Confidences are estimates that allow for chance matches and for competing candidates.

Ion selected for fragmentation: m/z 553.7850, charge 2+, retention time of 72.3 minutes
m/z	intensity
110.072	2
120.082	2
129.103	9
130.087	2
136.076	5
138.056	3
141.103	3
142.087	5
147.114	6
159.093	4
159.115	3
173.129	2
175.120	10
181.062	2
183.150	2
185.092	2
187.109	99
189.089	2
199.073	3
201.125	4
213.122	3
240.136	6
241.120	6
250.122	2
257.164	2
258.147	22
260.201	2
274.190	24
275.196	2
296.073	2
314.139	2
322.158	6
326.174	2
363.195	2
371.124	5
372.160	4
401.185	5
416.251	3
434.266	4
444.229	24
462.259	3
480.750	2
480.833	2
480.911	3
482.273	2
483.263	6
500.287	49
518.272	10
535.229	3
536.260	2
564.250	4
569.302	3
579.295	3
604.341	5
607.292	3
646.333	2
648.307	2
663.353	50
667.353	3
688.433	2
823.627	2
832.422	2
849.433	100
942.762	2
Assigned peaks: [(175.120, "y1"), (274.190, "y2"), (500.287, "y4"), (663.353, "y5"), (849.433, "y6"), (518.272, "y7^2"), (258.147, "b2"), (444.229, "b3"), (607.292, "b4"), (257.164, "y2-NH3"), (482.273, "y4-H2O"), (483.263, "y4-NH3"), (240.136, "b2-H2O"), (241.120, "b2-NH3"), (579.295, "a4"), (326.174, "int(PEV)"), (136.076, "imm(Y)"), (159.093, "imm(W)")]
Proposed sequence: AK(cm)WYPEVR 75% or something else 25%
Measured neutral mass: 1105.555 Da

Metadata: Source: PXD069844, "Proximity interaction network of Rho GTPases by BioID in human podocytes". Sample source (organism): Homo sapiens. Sample details: material: immortalized podocytes, streptavidin pulldown; treatment: BioID bait Rac1; genotype: wild type. Digestion was done with trypsin. The mass spectrometer used for acquisition was Orbitrap Fusion.